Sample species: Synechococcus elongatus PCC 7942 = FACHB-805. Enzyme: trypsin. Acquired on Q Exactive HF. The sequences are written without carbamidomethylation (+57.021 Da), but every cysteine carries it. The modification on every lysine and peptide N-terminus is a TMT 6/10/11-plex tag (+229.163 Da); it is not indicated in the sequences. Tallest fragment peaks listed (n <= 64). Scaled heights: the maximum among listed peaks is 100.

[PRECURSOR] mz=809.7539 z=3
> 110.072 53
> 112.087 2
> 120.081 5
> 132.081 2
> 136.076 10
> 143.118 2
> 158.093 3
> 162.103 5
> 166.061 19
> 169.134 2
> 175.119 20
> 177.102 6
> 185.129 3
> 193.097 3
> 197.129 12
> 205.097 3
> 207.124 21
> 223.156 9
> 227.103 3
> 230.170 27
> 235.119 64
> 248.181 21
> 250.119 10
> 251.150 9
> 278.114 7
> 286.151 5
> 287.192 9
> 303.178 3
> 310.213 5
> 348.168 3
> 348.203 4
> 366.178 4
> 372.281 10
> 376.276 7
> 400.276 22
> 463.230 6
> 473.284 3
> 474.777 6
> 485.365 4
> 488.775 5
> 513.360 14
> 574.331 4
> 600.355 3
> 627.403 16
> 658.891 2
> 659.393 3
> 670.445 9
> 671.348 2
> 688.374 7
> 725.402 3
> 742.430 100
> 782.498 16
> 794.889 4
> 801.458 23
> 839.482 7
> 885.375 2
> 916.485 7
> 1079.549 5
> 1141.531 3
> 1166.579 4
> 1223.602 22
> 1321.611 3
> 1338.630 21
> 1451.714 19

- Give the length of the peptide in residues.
  Length: 20 residues.

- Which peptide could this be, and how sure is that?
  GLINDPHLDGSYDINTGIQR
Reliability: almost certain, 99%

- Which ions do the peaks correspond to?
  742.430 b5, 235.119 internal PH, 110.072 immonium H, 230.170 tag ion, 801.458 y7, 400.276 b2, 1223.602 y11, 207.124 internal PH-CO, 1338.630 y12, 175.119 y1, 1451.714 y13, 627.403 b4, 513.360 b3, 372.281 a2, 136.076 immonium Y, 287.192 b1, 223.156 internal HL-CO, 251.150 internal HL, 916.485 y8, 688.374 y6, 839.482 b6, 463.230 internal DPHL, 488.775 b7^2, 286.151 y2-NH3, 1079.549 y9, 348.203 internal PHL, 366.178 internal HLD, 1166.579 y10, 485.365 a3, 574.331 y5, 794.889 y14^2, 158.093 y1-NH3, 473.284 y4, 303.178 y2, 725.402 b5-NH3, 1321.611 y12-NH3, 671.348 y6-NH3, 112.087 immonium R-NH3

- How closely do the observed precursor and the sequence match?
  Against the calculated m/z of 809.7537, the error is +0.2 ppm.